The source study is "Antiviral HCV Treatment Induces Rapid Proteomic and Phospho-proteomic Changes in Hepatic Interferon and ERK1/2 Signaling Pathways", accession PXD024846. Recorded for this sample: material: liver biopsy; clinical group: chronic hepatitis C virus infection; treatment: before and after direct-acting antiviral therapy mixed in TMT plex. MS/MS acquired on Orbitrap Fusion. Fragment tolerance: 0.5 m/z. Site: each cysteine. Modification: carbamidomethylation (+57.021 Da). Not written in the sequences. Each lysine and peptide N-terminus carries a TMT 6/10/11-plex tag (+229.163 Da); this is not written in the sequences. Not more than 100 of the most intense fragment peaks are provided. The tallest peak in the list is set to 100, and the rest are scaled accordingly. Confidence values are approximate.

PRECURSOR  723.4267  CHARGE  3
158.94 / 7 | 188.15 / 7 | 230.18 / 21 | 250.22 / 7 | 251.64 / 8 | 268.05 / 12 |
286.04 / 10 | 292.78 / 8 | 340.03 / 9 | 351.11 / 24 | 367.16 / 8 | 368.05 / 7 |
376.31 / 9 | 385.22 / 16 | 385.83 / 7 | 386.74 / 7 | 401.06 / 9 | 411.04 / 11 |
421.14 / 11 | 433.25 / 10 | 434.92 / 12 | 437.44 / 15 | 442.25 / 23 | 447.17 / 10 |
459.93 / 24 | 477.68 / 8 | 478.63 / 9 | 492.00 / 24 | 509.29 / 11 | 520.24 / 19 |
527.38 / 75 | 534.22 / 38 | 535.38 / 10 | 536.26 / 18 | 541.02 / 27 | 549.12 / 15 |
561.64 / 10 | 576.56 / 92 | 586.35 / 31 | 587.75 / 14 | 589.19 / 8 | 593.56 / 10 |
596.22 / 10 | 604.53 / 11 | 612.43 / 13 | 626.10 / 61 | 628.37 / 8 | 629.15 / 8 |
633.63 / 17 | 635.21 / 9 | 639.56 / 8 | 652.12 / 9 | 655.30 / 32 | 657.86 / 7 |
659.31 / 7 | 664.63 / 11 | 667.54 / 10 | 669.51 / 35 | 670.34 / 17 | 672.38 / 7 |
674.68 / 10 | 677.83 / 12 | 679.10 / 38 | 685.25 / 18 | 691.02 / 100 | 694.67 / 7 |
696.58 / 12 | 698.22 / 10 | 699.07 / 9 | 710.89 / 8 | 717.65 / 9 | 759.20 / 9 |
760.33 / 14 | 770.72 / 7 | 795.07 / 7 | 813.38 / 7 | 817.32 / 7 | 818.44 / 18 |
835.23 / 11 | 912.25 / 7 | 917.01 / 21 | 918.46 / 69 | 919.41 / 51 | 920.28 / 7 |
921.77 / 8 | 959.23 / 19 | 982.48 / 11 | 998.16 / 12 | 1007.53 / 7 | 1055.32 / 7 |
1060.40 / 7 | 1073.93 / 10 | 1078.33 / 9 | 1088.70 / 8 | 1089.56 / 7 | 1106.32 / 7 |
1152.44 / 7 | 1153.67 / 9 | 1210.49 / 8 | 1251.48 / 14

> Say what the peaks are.
376.31 (y1); 385.83 (b3-H3PO4++); 434.92 (b3++); 442.25 (b4-H3PO4++); 447.17 (y2); 459.93 (y7++); 492.00 (b5-H3PO4++); 509.29 (y8++); 527.38 (b6-H3PO4++); 534.22 (y3); 535.38 (y3 M+1); 541.02 (b5++); 576.56 (b6++); 626.10 (b7++); 674.68 (b8++); 691.02 (precursor-H3PO4+++); 918.46 (y7); 919.41 (y7 M+1); 1088.70 (y9)

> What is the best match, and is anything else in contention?
KNS(ph)LVAVPSTVSAK (99%)

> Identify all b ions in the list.
b3, b5, b6, b7 and b8.

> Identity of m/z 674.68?
Peak at m/z 674.68, assigned b8++: the first 8 residues (KNSLVAVP), charge 2+.

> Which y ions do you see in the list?
y1, y2, y3, y7, y8 and y9.